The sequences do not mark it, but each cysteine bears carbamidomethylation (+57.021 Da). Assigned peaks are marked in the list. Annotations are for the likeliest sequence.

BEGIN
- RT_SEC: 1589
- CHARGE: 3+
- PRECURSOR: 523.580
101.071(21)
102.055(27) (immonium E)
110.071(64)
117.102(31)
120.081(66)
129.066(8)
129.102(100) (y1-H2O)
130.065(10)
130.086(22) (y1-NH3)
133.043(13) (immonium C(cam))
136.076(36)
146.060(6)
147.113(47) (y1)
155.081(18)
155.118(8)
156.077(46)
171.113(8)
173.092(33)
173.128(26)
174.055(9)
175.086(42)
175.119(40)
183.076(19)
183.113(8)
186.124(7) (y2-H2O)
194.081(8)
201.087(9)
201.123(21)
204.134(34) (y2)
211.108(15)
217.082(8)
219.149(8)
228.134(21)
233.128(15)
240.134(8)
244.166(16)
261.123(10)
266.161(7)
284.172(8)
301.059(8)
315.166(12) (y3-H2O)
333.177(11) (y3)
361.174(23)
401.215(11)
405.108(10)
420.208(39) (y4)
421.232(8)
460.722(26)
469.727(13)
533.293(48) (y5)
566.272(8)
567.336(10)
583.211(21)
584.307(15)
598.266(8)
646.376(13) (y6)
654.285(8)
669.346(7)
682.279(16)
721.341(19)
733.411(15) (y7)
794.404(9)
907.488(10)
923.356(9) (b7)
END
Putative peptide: TKCDEW[Oxidation]SIISEGK - uncertain
Precursor neutral mass: 1567.718 Da

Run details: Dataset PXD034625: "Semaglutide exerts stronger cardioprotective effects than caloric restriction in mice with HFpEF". Organism: Mus musculus. Recorded for this sample: material: blood plasma. Protein cleavage by trypsin. The peptide ions were fragmented by HCD.